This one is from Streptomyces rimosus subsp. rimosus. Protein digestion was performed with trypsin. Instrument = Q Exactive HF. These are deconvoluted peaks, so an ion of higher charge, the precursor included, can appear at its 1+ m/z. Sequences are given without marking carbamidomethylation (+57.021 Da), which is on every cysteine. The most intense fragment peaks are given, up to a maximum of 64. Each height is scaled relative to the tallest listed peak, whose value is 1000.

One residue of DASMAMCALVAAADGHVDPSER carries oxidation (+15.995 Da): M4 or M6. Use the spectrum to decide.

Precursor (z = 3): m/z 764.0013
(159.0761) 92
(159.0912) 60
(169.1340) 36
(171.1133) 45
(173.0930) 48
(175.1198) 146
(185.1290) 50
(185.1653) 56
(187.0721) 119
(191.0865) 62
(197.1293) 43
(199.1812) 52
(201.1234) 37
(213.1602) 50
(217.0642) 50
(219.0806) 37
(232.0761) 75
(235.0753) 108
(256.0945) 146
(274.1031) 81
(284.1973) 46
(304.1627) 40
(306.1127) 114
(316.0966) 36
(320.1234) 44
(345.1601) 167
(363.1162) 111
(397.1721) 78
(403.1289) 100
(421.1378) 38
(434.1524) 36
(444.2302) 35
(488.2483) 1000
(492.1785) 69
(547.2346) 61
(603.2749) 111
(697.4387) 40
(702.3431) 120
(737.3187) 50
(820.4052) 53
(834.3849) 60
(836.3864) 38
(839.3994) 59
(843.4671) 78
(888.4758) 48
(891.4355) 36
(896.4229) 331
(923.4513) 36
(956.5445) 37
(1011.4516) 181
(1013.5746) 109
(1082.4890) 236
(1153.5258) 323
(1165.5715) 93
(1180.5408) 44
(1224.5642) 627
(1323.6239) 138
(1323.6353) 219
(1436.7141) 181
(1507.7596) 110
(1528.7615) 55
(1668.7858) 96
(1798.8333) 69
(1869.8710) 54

The fragment evidence, b5 at 492.1785, y17 at 1798.8333 and y18 at 1869.8710, agrees with M4 but not with M6. Answer: M4 (DASM(ox)AMCALVAAADGHVDPSER).

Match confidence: confident, 99%
Peak assignments: 175.12 -> y1, 304.16 -> y2, 488.25 -> y4, 603.27 -> y5, 702.34 -> y6, 839.40 -> y7, 896.42 -> y8, 1011.45 -> y9, 1082.49 -> y10, 1153.53 -> y11, 1224.56 -> y12, 1323.62 -> y13, 1436.71 -> y14, 1507.76 -> y15, 1798.83 -> y17, 1869.87 -> y18, 187.07 -> b2, 274.10 -> b3, 421.14 -> b4, 492.18 -> b5, 256.09 -> b3-H2O, 403.13 -> b4-H2O, 159.08 -> a2, 171.11 -> internal-VA, 185.13 -> internal-AL, 185.17 -> internal-LV-CO, 191.09 -> internal-M(ox)A-CO, 213.16 -> internal-LV, 217.06 -> internal-SM(ox)-H2O, 219.08 -> internal-M(ox)A, 232.08 -> internal-CA, 235.08 -> internal-SM(ox), 284.20 -> internal-ALV, 306.11 -> internal-ASM(ox), 345.16 -> internal-CAL, 363.12 -> internal-AMC, 434.15 -> internal-AMCA, 444.23 -> internal-CALV